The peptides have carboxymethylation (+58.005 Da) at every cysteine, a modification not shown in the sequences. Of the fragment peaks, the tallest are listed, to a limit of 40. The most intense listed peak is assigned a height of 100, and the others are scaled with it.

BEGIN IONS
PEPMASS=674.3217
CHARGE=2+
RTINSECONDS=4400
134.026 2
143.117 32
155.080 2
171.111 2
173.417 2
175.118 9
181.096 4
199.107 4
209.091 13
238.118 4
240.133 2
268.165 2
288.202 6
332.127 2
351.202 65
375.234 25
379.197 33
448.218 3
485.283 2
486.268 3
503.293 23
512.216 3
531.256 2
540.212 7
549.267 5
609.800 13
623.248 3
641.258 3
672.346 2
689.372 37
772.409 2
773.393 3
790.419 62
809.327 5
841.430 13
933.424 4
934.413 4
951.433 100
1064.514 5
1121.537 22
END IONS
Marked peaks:
175.118: y1+ +R
288.202: y2+ +L
375.234: y3+ +S
503.293: y4+ +Q
689.372: y5+ +W
790.419: y6+ +T
951.433: y7+ +C
1064.514: y8+ +L
1121.537: y9+ +G
609.800: y10++ +P
485.283: y4-H2O+
486.268: y4-NH3+
672.346: y5-NH3+
772.409: y6-H2O+
773.393: y6-NH3+
933.424: y7-H2O+
934.413: y7-NH3+
209.091: b2-H2O+
379.197: b4-H2O+
540.212: b5-H2O+
641.258: b6-H2O+
199.107: a2+
143.117: internal GL-CO
155.080: internal PG
171.111: internal GL
268.165: internal PGL
332.127: internal GLC
Top candidate: EPGLCTWQSLR
P(correct): 99%
PTMs: only the fixed ones | Elemental formula: C58H90N16O19S | Matched intensity: 79% | Protein's organism: Homo sapiens

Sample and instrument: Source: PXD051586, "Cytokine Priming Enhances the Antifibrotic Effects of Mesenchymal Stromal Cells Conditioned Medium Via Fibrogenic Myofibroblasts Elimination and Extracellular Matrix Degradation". organism=Homo sapiens. Sample conditions: strain: adipose-derived mesenchymal stromal cells; material: conditioned medium; treatment: none (resting); extract: proteins retained on 3 kDa filter. Proteins were proteolysed with trypsin. Which instrument? Orbitrap Fusion.